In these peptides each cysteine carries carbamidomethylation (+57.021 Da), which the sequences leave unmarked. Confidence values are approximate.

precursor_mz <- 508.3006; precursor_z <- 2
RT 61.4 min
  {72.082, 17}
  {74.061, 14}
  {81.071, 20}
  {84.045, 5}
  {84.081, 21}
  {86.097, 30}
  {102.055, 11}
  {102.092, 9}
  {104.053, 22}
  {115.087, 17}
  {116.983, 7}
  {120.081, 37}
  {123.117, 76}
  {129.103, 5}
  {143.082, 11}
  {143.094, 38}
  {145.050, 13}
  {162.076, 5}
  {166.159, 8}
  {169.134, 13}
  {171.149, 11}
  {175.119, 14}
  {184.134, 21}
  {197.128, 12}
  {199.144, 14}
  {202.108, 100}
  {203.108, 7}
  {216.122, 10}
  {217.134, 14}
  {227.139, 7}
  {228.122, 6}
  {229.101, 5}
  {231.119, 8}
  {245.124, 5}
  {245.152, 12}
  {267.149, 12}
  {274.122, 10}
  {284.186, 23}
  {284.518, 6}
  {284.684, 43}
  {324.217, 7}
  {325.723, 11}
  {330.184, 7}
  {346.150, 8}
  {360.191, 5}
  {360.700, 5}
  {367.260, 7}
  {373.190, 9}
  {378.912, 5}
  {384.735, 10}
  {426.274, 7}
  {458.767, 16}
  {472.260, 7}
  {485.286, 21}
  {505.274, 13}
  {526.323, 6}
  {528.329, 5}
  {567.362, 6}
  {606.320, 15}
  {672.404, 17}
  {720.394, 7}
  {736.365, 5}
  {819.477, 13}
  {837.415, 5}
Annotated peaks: 175.119: y1 +R, 672.404: y6, 819.477: y7 +F, 458.767: y8^2 +P, 197.128: b2 +VP, 567.362: y5-18, 284.186: y5-18^2, 169.134: a2, 72.082: Imm-V, 86.097: Imm-L/I, 120.081: Imm-F
Possible sequences:
1. VPFSSPLLR, 99%
Modified residues: none
Calculated monoisotopic mass: 1014.5862 Da
Precursor error: +0.4 ppm
Matched intensity: 21%
Organism: Ectocarpus siliculosus
Residues the ladder does not order: S4-L8
Probable second peptide in the scan: AAMVVVLTETGTTAR (3+, m/z 507.28): 143.082: b2, 274.122: b3, 373.190: b4, 472.260: b5, 505.274: y5, 606.320: y6

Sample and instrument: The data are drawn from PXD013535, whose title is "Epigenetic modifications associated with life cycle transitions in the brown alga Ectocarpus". The sample was taken from Ectocarpus siliculosus. Recorded for this sample: strain: Ec32; material: histones from isolated nuclei; extract: acid-extracted histones, SDS-PAGE gel band, protease digest. Digestion protease: trypsin. Spectra from Q Exactive HF-X, fragmentation method HCD.